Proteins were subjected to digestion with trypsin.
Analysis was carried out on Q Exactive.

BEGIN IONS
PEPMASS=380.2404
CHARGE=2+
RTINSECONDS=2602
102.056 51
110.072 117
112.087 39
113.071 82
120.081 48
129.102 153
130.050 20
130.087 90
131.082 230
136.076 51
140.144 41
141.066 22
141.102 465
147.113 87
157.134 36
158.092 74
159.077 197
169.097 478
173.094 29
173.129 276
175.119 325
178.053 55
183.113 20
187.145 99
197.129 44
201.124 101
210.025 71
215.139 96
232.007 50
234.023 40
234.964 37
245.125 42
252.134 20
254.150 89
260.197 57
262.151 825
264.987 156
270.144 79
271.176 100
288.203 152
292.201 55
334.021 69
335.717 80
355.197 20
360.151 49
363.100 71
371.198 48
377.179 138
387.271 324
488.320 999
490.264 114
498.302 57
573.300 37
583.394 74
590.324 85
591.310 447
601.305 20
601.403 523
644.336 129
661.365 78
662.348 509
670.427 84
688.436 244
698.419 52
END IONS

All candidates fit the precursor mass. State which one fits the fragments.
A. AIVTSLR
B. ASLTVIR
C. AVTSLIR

B fits best. Compare the matched b and y ions: 3 for A, 7 for B and 4 for C.

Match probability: 0.99
Peak labels:
112.09,R-NH3 immonium
131.08,a(2)
141.07,b(2)-H2O
158.09,y(1)-NH3
159.08,b(2)
175.12,y(1)
254.15,b(3)-H2O
271.18,y(2)-NH3
288.20,y(2)
292.20,y(5)-H2O 2+
335.72,y(6)-H2O 2+
355.20,b(4)-H2O
387.27,y(3)
488.32,y(4)
583.39,y(5)-H2O
601.40,y(5)
670.43,y(6)-H2O
688.44,y(6)